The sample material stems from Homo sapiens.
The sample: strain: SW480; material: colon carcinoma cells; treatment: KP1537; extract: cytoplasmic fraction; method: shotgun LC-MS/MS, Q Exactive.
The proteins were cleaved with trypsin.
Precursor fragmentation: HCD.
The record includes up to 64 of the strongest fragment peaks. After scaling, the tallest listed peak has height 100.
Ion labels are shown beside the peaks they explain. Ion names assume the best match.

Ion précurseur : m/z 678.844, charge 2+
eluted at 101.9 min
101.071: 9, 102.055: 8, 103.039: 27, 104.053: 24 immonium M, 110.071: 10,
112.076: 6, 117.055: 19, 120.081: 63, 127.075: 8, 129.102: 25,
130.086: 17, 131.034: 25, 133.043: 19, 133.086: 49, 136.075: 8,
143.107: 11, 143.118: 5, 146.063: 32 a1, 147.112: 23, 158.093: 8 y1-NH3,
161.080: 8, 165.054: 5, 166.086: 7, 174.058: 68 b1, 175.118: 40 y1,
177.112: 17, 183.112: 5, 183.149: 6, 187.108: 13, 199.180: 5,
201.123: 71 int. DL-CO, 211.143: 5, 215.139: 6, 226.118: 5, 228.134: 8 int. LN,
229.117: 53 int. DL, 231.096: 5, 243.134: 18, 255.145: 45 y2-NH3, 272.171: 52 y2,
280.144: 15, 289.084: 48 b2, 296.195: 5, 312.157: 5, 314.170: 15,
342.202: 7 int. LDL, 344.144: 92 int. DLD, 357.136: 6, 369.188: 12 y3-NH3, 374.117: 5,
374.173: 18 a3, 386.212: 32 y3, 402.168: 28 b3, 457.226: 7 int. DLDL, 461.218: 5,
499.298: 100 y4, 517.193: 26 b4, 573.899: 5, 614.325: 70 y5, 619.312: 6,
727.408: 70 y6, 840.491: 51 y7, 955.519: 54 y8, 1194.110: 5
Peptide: [Acetyl]-MDLDLLDLNPR (confident, 99%)
Mods: acetylation on the N-terminus; Monoisotopic mass: 1355.6755 Da; Explained intensity: 67%; Cleavages seen: 10 of 10; Source protein: DNA repair protein XRCC3 (XRCC3, O43542); Residues: 1-11; Protein's organism: Homo sapiens; Neutral mass: 1355.673 Da